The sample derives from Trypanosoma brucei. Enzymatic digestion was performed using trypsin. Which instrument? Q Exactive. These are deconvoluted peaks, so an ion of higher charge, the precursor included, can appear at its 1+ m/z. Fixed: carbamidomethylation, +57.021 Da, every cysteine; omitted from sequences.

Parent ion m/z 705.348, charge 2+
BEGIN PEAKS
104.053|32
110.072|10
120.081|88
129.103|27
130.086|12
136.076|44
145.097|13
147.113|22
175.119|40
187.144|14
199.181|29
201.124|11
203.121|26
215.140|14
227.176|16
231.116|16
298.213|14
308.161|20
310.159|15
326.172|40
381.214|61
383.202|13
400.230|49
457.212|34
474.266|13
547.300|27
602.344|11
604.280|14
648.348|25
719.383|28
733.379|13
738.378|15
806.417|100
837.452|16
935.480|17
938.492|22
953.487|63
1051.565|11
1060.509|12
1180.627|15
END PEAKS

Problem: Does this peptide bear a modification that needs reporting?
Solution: Yes, it is modified: cyclisation to pyroglutamate on the N-terminus.

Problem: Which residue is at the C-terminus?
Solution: Arginine, R.

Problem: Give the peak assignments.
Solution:
104.053: immonium M
120.081: immonium F
175.119: y1
187.144: internal TL-CO
215.140: internal TL
308.161: b3-H2O
326.172: b3
383.202: y3-NH3
400.230: y3
457.212: b4
547.300: y4
604.280: b5
648.348: y5
719.383: y6
806.417: y7
935.480: y8-H2O
953.487: y8

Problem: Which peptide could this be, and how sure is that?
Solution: (-17.03)-QTLMFSATFPQR
Confidence in the match: very high
Close rivals: -